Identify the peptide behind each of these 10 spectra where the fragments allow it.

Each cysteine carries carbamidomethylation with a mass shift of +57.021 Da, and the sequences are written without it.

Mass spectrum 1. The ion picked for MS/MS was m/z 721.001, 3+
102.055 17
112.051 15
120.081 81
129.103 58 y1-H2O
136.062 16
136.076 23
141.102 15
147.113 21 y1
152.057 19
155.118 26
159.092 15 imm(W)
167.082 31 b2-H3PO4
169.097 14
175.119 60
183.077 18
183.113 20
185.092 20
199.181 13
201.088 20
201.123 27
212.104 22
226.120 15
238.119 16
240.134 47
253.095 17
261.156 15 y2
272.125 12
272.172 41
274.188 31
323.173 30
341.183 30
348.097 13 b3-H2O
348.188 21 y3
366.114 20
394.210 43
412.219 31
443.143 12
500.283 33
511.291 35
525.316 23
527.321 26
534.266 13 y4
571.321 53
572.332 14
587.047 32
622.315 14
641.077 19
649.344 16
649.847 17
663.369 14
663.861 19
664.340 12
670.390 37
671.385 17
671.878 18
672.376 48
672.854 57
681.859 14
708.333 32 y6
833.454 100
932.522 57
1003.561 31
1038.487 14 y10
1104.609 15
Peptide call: S[Phospho]PTLSATTPSVSGSVSSWSNK via the M+1 peak
Probability correct: 65%
Close rivals: SPT[Phospho]LSATTPSVSGSVSSWSNK via the M+1 peak (5%); SPTLSATT[Phospho]PSVSGSVSSWSNK via the M+1 peak (5%)
Localization is not certain.

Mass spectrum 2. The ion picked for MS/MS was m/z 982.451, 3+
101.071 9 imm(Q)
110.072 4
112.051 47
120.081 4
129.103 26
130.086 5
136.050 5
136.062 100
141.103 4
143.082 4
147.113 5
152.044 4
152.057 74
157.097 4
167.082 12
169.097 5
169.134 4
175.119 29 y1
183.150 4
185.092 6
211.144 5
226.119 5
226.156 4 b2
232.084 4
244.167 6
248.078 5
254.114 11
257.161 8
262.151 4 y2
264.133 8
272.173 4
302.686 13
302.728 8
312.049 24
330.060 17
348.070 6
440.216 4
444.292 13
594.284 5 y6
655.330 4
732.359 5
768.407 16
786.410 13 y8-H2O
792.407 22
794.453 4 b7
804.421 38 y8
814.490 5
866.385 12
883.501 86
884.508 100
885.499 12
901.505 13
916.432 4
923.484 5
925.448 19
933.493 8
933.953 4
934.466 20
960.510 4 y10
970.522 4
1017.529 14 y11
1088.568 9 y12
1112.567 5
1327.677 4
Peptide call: KPLAQQQETSQS[Phospho]PSS[Phospho]VAGGVPLSGTSSR via the M+1 peak
Probability correct: 45%
Close rivals: KPLAQQQETSQS[Phospho]PS[Phospho]SVAGGVPLSGTSSR via the M+1 peak (15%); KPLAQQQET[Phospho]SQS[Phospho]PSSVAGGVPLSGTSSR via the M+1 peak (10%); KPLAQQQETS[Phospho]QS[Phospho]PSSVAGGVPLSGTSSR via the M+1 peak (5%)
Localization is not certain.

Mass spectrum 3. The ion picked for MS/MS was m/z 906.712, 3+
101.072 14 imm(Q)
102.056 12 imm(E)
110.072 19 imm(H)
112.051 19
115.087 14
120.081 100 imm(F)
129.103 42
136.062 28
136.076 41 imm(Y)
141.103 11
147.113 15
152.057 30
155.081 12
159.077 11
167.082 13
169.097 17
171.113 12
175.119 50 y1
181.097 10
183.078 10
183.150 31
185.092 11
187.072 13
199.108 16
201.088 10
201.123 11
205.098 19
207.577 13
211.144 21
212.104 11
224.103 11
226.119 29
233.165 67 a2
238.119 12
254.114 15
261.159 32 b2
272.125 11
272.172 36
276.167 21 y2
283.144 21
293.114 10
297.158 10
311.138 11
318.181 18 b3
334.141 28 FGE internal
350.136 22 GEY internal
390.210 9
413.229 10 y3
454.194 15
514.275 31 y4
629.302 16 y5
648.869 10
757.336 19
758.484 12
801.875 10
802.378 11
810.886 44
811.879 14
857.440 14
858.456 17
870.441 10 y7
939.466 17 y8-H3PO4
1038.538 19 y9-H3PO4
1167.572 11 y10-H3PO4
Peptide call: IFGEYFGS[Phospho]PASTDEVS[Phospho]LQDTHTR via the M+1 peak
Probability correct: 50%
Close rivals: IFGEYFGSPAS[Phospho]TDEVS[Phospho]LQDTHTR via the M+1 peak (20%); IFGEY[Phospho]FGSPASTDEVS[Phospho]LQDTHTR via the M+1 peak (15%); IFGEYFGSPAST[Phospho]DEVS[Phospho]LQDTHTR via the M+1 peak (10%)
Localization is not certain.

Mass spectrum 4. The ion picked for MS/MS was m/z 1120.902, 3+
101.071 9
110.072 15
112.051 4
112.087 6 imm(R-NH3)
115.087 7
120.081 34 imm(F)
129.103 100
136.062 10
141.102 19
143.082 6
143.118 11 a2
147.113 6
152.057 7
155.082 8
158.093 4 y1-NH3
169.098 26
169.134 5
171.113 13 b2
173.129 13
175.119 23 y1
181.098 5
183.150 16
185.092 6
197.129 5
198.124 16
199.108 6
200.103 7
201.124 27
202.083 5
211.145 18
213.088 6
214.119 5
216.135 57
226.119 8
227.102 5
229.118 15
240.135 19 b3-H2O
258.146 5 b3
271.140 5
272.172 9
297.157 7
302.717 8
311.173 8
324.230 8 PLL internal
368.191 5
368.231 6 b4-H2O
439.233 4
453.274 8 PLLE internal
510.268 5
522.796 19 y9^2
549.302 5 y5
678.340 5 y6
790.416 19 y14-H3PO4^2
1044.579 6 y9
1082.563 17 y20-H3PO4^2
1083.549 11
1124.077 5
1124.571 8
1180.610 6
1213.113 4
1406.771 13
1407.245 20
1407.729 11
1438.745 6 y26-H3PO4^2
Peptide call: GLSKPLLELM[Oxidation]PTLGTDAFTFS[Phospho]PIRESTVSR via the M+1 peak
Probability correct: 80%
Close rivals: GLSKPLLELM[Oxidation]PTLGTDAFT[Phospho]FSPIRESTVSR via the M+1 peak (10%)
Localization is not certain.

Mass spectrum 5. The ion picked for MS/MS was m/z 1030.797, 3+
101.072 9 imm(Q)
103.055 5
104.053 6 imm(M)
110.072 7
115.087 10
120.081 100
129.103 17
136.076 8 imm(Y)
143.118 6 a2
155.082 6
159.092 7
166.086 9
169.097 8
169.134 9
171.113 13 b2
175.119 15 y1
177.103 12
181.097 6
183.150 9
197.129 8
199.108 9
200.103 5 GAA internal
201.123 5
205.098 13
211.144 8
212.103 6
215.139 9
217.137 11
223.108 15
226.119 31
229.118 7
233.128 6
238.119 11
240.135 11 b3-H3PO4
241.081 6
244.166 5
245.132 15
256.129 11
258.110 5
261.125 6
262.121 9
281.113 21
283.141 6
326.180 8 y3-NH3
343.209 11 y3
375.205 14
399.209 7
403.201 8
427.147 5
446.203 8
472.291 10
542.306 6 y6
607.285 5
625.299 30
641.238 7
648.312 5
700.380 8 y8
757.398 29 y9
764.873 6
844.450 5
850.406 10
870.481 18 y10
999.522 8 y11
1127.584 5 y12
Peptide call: IGS[Phospho]SGGGDAVDREYEQLM[Oxidation]QELGGTGAAPAR via the M+2 peak
Probability correct: 40%
Close rivals: IGSS[Phospho]GGGDAVDREYEQLM[Oxidation]QELGGTGAAPAR via the M+2 peak (25%); IGSSGGGDAVDREY[Phospho]EQLM[Oxidation]QELGGTGAAPAR via the M+2 peak (25%)
Localization is not certain.

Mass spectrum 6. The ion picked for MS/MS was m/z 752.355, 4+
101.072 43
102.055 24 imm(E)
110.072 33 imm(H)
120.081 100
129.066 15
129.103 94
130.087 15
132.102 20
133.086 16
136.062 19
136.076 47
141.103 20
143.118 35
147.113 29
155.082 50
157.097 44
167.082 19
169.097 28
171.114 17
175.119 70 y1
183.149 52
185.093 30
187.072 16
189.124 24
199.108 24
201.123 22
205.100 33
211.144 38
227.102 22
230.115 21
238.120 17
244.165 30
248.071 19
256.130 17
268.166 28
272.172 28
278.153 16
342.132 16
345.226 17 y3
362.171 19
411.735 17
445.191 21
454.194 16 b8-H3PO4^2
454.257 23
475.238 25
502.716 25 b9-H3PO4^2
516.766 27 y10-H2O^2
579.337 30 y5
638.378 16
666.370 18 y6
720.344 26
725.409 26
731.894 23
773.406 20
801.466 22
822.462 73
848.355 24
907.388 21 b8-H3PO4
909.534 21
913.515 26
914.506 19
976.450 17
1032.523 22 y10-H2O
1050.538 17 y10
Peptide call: RRDSGVS[Phospho]S[Phospho]PPISTPGISTPGTESPHGLR via the M+1 peak
Probability correct: 20%
Close rivals: RRDS[Phospho]GVSS[Phospho]PPISTPGISTPGTESPHGLR via the M+1 peak (20%); RRDS[Phospho]GVS[Phospho]SPPISTPGISTPGTESPHGLR via the M+1 peak (5%)
Localization is not certain.

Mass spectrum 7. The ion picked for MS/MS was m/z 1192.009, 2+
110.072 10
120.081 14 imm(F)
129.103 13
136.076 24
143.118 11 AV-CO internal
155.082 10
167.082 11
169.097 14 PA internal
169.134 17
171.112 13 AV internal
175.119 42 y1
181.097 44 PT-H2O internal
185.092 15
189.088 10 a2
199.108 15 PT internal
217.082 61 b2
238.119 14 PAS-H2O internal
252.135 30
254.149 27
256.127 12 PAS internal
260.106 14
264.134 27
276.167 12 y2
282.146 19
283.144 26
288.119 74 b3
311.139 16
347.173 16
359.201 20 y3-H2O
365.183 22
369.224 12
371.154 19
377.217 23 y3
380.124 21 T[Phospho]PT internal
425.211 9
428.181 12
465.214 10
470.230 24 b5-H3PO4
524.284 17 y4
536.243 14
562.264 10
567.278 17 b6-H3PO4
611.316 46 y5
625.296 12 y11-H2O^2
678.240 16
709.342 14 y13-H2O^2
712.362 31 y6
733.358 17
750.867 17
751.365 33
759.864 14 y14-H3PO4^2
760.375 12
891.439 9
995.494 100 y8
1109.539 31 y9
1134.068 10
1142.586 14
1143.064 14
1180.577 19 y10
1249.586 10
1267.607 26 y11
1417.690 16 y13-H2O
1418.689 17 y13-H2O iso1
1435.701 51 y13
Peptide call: SEAVT[Phospho]PTT[Phospho]PASANPWTSFTTR via the M+1 peak
Probability correct: 90%
Close rivals: SEAVT[Phospho]PT[Phospho]TPASANPWTSFTTR via the M+1 peak (5%)
Localization is not certain.
Intensity explained: 61%

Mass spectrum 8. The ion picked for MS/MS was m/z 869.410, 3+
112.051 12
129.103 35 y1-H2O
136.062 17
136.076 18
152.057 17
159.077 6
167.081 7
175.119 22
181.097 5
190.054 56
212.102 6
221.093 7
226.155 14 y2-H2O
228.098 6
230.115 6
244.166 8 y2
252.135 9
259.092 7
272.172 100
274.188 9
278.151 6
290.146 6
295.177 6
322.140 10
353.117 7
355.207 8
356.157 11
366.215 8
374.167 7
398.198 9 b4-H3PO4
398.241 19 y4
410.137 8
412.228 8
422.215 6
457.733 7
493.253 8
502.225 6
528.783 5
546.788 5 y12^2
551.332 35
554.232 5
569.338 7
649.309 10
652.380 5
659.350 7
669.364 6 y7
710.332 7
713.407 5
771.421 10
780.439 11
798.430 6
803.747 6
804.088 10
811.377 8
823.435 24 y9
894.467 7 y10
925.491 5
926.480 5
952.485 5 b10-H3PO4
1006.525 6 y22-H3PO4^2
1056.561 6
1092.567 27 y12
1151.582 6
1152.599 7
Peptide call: KAES[Phospho]PLSDAAAS[Phospho]PKPTAPGPSSPGPK via the M+1 peak
Probability correct: 80%
Close rivals: KAES[Phospho]PLS[Phospho]DAAASPKPTAPGPSSPGPK via the M+1 peak (5%)
Localization is not certain.

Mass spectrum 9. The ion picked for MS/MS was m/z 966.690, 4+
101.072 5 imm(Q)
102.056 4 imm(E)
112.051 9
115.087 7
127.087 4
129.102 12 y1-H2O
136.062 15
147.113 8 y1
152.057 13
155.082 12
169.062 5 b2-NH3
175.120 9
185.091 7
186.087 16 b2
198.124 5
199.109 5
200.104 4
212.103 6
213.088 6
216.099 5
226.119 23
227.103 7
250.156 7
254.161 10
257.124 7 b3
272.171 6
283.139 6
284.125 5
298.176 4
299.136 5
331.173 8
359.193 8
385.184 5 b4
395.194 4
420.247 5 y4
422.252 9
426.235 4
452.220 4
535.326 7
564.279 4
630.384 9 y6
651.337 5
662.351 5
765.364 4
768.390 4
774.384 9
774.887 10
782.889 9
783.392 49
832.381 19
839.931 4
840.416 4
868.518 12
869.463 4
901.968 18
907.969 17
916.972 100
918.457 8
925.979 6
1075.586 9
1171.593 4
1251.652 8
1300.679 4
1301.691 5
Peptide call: GQAQPETAANANAEEPDASSTPNAVDATTNGAT[Phospho]PIATTK via the M+1 peak
Probability correct: 25%

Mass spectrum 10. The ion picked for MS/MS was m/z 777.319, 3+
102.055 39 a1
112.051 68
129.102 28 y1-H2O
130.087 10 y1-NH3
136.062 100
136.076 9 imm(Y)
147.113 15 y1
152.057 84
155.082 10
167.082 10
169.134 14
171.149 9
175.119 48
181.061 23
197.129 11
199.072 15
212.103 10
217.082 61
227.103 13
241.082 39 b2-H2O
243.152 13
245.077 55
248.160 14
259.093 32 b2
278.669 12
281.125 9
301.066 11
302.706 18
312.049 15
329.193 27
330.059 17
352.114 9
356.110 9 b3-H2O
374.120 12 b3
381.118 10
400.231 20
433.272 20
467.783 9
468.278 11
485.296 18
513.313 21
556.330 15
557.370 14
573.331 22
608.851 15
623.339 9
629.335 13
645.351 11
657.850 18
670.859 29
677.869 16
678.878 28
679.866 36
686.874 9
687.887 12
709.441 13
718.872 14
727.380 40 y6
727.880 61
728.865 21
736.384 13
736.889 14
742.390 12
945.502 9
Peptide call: EEDY[Phospho]Q[Deamidated]DDRKVDESEQHVK
Probability correct: 40%
Close rivals: EEDY[Phospho]QDDRKVDESEQHVK via the M+1 peak (15%)
Either deamidation, or the instrument picked a heavier isotope.

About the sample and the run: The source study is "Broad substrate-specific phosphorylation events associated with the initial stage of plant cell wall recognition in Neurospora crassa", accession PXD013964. The specimen is from Neurospora crassa. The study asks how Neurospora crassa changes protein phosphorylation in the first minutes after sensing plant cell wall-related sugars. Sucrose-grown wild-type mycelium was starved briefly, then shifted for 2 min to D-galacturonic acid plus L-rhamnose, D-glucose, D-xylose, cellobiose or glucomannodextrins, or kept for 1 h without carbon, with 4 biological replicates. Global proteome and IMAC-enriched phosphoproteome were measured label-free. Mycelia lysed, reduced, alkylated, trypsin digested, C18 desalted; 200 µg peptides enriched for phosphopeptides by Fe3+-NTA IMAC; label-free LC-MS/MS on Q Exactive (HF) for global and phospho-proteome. Enzyme: trypsin.